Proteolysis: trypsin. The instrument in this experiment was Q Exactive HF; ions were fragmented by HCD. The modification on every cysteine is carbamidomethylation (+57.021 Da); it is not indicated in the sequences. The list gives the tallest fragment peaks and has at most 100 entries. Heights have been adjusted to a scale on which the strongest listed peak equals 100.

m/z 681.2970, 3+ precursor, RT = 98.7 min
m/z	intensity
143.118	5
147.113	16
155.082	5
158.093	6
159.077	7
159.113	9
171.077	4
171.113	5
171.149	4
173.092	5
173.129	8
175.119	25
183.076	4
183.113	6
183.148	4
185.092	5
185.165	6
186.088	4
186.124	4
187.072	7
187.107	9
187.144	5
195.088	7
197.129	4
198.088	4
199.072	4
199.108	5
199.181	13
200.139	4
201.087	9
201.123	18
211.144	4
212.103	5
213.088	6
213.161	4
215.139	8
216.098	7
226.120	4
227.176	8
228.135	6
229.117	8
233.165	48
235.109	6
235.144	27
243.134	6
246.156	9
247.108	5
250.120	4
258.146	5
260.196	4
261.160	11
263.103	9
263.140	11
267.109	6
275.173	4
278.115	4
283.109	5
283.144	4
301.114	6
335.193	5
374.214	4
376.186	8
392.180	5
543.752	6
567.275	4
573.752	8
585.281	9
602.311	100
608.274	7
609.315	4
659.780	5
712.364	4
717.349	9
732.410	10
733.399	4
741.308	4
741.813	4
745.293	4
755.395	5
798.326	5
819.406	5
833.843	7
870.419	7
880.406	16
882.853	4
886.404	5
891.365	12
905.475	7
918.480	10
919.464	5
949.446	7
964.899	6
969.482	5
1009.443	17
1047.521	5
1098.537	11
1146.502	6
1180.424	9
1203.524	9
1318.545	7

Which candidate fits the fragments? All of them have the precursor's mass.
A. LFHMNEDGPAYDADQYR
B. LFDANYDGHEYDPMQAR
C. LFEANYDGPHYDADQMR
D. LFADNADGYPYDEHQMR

Choice B (LFDANYDGHEYDPMQAR). Ion types: b and y; matched: 4 for A, 18 for B, 4 for C and 6 for D.

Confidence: 99%
Fragment annotation: {"y5": 602.31, "a2": 233.17, "y1": 175.12, "y8": 1009.44, "y7": 880.41, "y15++": 891.37, "b2": 261.16, "internal FD": 263.10, "y10": 1203.52, "y5-NH3": 585.28, "y2": 246.16, "b3": 376.19, "y9++": 573.75, "y11": 1318.55, "internal DA": 187.07, "internal DA-CO": 159.08, "y14++": 833.84, "internal GH": 195.09, "internal HE": 267.11, "y9": 1146.50, "y1-NH3": 158.09, "internal DAN": 301.11, "y16++": 964.90, "internal FD-CO": 235.11, "internal DP": 213.09, "y11++": 659.78, "internal DP-CO": 185.09, "y13++": 798.33, "internal AN": 186.09, "y12++ iso1": 741.81, "y15-NH3++": 882.85, "internal NY-CO": 250.12, "y3": 374.21, "internal NY": 278.12, "y12++": 741.31}